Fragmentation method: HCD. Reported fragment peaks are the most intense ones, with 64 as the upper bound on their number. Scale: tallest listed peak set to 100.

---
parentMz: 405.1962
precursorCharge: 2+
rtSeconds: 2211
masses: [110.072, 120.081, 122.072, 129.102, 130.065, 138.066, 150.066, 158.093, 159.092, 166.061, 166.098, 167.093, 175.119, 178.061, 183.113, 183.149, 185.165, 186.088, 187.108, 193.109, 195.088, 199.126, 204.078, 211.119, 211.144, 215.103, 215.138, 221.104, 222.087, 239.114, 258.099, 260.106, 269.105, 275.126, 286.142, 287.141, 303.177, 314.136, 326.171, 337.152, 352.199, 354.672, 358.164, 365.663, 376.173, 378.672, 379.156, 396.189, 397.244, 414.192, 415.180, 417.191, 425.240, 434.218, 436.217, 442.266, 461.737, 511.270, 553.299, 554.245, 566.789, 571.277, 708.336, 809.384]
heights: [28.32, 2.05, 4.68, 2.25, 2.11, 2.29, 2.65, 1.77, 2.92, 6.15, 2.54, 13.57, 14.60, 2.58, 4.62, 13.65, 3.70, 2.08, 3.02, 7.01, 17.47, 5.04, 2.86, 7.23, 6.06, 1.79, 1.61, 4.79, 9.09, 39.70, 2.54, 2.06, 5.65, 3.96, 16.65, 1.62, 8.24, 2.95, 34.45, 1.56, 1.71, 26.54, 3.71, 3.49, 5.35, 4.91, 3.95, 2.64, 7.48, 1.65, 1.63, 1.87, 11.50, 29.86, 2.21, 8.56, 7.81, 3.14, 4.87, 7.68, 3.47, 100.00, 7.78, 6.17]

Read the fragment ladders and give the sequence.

The 2+ precursor ion, m/z 405.1962, has neutral mass 808.378 Da.

y ions in order from the C-terminus, measured from water plus a proton (19.018):
y1 175.119: +156.101 = R
y2 303.177: +128.058 = Q
y3 434.218: +131.041 = M
y4 571.277: +137.059 = H
y5 708.336: +137.059 = H
Remaining mass between the last y ion and MH+: 101.05 = T

From the N-terminus, the b series, with one proton (1.007) as its origin:
b2 239.114: +238.107 = tentatively H + T, order unknown
b3 376.173: +137.059 = H
How far from the last b ion to MH+ minus water? 415.20 = a gap (residues unknown)

Sequence matched: THHMQR (theoretical mass 808.376 Da).

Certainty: very strong
Assignments: [(110.072, "imm(H)"), (158.093, "y(1)-NH3"), (175.119, "y(1)"), (211.119, "a(2)"), (221.104, "b(2)-H2O"), (239.114, "b(2)"), (260.106, "int(MQ)"), (269.105, "int(HM)"), (275.126, "int(HH)"), (286.142, "y(4)^2"), (303.177, "y(2)"), (354.672, "y(5)^2"), (358.164, "b(3)-H2O"), (376.173, "b(3)"), (396.189, "p-H2O^2"), (417.191, "y(3)-NH3"), (434.218, "y(3)"), (554.245, "y(4)-NH3"), (571.277, "y(4)"), (708.336, "y(5)"), (809.384, "p")]